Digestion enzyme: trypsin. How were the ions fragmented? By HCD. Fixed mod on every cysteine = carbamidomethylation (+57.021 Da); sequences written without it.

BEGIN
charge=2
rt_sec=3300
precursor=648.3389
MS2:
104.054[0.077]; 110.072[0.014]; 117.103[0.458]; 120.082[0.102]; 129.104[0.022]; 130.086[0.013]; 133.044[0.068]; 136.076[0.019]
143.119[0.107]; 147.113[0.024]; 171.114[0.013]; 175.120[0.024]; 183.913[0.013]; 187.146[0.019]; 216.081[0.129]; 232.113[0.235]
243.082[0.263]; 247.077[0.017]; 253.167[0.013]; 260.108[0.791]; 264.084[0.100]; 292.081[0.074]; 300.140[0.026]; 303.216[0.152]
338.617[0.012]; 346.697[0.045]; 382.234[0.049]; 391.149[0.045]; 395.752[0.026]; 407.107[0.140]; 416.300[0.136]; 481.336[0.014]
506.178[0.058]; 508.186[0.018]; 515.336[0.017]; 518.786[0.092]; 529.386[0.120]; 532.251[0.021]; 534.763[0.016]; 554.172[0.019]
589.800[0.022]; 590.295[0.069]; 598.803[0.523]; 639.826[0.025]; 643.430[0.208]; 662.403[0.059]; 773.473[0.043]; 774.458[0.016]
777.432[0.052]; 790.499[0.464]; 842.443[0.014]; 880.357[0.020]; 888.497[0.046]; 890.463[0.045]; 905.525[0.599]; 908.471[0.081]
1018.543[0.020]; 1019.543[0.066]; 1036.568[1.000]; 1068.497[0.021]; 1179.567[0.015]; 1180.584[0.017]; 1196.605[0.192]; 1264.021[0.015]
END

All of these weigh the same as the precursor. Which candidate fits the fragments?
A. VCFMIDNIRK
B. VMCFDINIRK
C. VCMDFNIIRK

Best fit: C
Looking at matched b and y ions, we get 9 for A, 9 for B and 15 for C.

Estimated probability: 99%
Labelled peaks: y1 147.113; y2 303.216; y3 416.300; y4 529.386; y5 643.430; y6 790.499; y6(2+) 395.752; y7 905.525; y8 1036.568; y8(2+) 518.786; y9 1196.605; y9(2+) 598.803; b2 260.108; b3 391.149; b4 506.178; y1-H2O 129.104; y1-NH3 130.086; y6-NH3 773.473; y7-NH3 888.497; y8-NH3 1019.543; y9-NH3 1179.567; y9-H2O(2+) 589.800; y9-NH3(2+) 590.295; a2 232.113; prec-NH3(2+) 639.826; int. MD 247.077; int. CM-CO 264.084; int. CM 292.081; int. CMD 407.107; int. MDFN 508.186; imm. M 104.054; imm. F 120.082; imm. C(cam) 133.044